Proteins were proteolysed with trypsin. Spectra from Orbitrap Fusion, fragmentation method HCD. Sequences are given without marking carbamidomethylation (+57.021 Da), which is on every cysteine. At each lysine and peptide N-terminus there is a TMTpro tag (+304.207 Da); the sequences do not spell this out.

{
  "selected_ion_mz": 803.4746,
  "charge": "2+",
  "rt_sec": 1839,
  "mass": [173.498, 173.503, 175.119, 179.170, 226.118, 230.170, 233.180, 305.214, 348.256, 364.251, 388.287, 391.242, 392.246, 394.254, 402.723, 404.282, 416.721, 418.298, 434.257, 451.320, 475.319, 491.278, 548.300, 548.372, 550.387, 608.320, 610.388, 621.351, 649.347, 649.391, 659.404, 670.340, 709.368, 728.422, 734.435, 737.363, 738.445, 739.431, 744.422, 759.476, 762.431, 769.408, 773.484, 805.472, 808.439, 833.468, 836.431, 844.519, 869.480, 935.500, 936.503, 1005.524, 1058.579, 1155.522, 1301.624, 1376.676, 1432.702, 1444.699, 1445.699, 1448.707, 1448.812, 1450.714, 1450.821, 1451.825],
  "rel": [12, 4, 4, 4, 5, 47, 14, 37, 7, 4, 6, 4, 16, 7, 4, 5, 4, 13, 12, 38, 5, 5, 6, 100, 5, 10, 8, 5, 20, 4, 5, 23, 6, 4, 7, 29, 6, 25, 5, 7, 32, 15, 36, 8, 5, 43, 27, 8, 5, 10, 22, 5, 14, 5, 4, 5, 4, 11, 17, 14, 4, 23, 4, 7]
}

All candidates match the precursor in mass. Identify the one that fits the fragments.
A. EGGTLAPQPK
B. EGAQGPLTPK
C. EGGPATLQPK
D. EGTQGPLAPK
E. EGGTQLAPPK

EGGTLAPQPK, labeled A. How many b and y ions match? 11 for A, 5 for B, 6 for C, 5 for D and 7 for E.

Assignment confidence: firm
Identified fragments: 451.32 (y1+) | 548.37 (y2+) | 773.48 (y4+) | 844.52 (y5+) | 434.26 (b1+) | 491.28 (b2+) | 548.30 (b3+) | 649.35 (b4+) | 762.43 (b5+) | 833.47 (b6+) | 1058.58 (b8+) | 659.40 (y3-NH3+) | 744.42 (b5-H2O+) | 621.35 (a4+) | 734.44 (a5+) | 805.47 (a6+) | 305.21 (intact tag)